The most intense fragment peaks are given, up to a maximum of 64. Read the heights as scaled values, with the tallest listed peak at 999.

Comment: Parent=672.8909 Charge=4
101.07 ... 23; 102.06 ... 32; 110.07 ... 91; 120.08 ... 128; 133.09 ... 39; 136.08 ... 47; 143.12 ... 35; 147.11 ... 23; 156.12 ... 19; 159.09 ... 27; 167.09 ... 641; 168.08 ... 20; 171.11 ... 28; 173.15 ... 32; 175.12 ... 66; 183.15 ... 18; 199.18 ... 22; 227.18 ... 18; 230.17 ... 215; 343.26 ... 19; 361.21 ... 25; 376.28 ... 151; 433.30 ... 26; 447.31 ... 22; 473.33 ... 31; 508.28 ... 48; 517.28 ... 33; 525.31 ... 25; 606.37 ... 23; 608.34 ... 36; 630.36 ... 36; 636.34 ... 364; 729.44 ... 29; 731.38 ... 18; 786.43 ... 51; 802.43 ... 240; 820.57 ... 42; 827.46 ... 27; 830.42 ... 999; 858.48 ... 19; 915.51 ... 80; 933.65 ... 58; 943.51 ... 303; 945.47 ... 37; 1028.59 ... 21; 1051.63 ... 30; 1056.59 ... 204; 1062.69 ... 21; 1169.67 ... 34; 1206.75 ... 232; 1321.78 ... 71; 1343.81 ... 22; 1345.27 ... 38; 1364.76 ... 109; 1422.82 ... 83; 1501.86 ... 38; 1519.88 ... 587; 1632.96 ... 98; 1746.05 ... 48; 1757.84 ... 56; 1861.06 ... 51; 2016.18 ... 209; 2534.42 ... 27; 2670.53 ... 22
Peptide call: (tmt)-MFQH(cam)ILLPTDGSELSK(tmt)K(tmt) (confidence 90%)
Modified residues: a TMT 6/10/11-plex tag on the N-terminus, carbamidomethylation on H4, a TMT 6/10/11-plex tag on K16 and a TMT 6/10/11-plex tag on K17 | Chemical formula: C113[13C]12H205N26[15N]3O33S | Calculated monoisotopic mass: 2687.5289 Da | Precursor error: +2.1 ppm | Intensity explained: 69% | Bonds covered: 14 of 16 | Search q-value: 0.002 | Protein: Universal stress protein (H16_A2220, Q0K9K4) | Position in protein: 1-17 | Species: Cupriavidus necator | Observed mass: 2687.534 Da
Annotation: 101.07 imm. Q, 102.06 imm. E, 110.07 imm. H, 120.08 imm. F, 199.18 int IL-CO, 227.18 int IL, 230.17 intact tag, 361.21 b1, 376.28 y1, 508.28 b2, 608.34 a3, 636.34 b3, 802.43 a4, 820.57 y3, 830.42 b4, 915.51 a5, 933.65 y4, 943.51 b5, 1028.59 a6, 1056.59 b6, 1062.69 y5, 1169.67 b7, 1206.75 y7, 1321.78 y8, 1422.82 y9, 1501.86 y10-H2O, 1519.88 y10, 1632.96 y11, 1746.05 y12

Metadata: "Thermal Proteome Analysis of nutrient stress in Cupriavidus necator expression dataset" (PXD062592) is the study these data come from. Organism(s): Cupriavidus necator H16. Sample conditions: strain: H16; material: cells. Digestion: trypsin. The mass spectrometer used for acquisition was Q Exactive. Fragment m/z values are singly charged equivalents where a charge could be assigned, and as recorded otherwise.